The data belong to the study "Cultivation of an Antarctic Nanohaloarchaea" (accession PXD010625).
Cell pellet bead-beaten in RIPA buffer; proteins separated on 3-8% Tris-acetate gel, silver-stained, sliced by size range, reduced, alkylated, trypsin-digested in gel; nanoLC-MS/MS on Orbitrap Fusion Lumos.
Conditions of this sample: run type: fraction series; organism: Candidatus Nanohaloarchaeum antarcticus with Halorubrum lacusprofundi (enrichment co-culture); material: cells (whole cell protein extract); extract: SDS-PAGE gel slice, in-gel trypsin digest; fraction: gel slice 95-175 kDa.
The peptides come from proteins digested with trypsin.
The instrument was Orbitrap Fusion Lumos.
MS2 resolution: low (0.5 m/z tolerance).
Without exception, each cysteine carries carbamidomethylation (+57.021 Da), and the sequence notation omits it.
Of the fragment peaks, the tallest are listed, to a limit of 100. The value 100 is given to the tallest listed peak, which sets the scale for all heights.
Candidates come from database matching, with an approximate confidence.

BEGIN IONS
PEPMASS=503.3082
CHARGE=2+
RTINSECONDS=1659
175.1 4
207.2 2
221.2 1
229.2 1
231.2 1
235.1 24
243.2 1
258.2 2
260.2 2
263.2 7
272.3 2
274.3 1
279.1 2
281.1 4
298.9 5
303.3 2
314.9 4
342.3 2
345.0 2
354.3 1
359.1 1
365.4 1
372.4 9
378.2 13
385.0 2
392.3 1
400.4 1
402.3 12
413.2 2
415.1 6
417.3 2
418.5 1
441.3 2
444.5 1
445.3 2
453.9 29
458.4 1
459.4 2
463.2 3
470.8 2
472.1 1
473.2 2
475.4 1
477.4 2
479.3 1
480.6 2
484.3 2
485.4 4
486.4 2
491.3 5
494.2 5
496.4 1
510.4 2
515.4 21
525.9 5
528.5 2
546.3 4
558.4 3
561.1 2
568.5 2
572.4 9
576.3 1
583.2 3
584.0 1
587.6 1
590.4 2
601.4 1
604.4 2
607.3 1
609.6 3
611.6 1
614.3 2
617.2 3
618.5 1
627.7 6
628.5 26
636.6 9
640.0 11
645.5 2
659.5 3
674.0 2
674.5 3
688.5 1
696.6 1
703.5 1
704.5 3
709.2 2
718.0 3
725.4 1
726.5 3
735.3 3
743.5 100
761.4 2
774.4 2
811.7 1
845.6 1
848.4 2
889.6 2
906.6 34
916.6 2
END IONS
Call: VYDLIVKR
Reliability: high
Modifications: none
Formula: C47H80N12O12
Error: -0.0 ppm
Intensity explained: 59%
Bond coverage: 7 of 7
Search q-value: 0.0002
Measured neutral mass: 1004.602 Da
Residues whose order the peaks leave open: none
Labelled peaks: 175.1 is y1, 303.3 is y2, 402.3 is y3, 515.4 is y4, 628.5 is y5, 743.5 is y6, 372.4 is y6^2, 906.6 is y7, 453.9 is y7^2, 263.2 is b2, 378.2 is b3, 491.3 is b4, 604.4 is b5, 726.5 is y6-NH3, 235.1 is a2